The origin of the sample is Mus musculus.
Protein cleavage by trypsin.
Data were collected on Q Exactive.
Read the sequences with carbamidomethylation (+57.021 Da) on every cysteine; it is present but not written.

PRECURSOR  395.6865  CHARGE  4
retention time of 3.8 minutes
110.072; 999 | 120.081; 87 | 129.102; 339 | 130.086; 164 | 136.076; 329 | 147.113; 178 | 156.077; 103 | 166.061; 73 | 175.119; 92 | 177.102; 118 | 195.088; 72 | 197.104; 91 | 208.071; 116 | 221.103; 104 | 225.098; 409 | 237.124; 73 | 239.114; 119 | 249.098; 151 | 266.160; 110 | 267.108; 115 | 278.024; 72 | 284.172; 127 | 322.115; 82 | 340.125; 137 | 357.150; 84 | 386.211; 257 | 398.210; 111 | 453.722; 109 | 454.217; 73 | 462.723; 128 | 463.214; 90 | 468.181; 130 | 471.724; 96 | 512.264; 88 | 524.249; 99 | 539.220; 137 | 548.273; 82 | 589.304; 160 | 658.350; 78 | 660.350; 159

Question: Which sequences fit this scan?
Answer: SHDQAVHTYQEHK
Chance of being right: 99%

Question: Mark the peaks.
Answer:
- 110.07: Imm-H
- 129.10: y1-H2O
- 130.09: y1-NH3
- 136.08: Imm-Y
- 147.11: y1
- 197.10: a2
- 221.10: internal HT-H2O
- 225.10: b2
- 239.11: internal HT
- 249.10: internal EH-H2O
- 266.16: y2-H2O
- 267.11: internal EH
- 284.17: y2
- 322.12: b3-H2O
- 340.13: b3
- 462.72: y7-H2O^2+
- 463.21: y7-NH3^2+
- 468.18: b4
- 471.72: y7^2+
- 524.25: y4-NH3
- 539.22: b5

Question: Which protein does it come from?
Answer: Leukotriene A-4 hydrolase (Lta4h, P24527), residues 581 to 593.